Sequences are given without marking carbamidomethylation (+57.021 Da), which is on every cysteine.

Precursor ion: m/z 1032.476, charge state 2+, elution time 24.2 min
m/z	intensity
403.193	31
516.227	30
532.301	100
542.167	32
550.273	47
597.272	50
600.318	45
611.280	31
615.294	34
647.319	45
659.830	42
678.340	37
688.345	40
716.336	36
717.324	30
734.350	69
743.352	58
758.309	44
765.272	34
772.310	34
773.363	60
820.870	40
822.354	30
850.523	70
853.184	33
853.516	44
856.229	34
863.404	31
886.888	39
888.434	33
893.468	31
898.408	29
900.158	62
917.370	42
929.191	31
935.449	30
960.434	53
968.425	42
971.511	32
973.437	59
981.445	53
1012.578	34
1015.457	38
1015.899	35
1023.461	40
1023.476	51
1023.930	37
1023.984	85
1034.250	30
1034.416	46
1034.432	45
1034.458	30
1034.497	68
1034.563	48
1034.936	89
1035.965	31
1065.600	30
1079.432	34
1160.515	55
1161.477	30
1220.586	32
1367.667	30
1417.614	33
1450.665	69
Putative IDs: unassigned
Observed mass: 2062.937 Da

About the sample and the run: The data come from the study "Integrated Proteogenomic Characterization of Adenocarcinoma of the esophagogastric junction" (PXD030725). The material is from Homo sapiens. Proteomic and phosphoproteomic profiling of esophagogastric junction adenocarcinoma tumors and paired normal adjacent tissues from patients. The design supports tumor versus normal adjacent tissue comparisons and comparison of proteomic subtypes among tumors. Experimental condition: material: esophagogastric junction tissue. Cleavage enzyme: trypsin. Acquired on autoflex.